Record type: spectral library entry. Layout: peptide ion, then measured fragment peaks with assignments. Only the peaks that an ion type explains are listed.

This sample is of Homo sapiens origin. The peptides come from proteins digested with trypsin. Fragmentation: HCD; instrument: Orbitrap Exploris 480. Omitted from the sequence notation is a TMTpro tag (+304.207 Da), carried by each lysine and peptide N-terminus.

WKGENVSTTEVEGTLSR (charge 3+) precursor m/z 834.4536
112.087(144) <imm R-17>
158.093(207) <y1-17>
175.119(925) <y1>
305.215(999) <tag ion>
463.299(151) <a1>
533.304(577) <y5>
612.354(170) <b5^2+>
612.855(179) <b5^2+ isotope>
761.417(307) <y7>
806.452(207) <b9^2+>
991.504(168) <y9>
1092.558(170) <y10>
1179.589(234) <y11>
1392.693(209) <y13>
1578.766(193) <y15>
Match confidence: 0.99

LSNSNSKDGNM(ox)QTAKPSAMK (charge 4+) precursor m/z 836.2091
305.215(999) <tag ion>
390.304(385) <a1>
418.298(479) <b1>
451.320(697) <y1>
505.332(111) <b2>
582.360(223) <y2>
619.373(128) <b3>
635.397(121) <y6^2+>
653.397(320) <y3>
721.436(140) <y8^2+>
727.910(332) <b8^2+>
740.430(236) <y4>
819.476(143) <y5-18>
820.215(167) <parent-64^4+>
820.446(210) <b5>
Match confidence: 0.99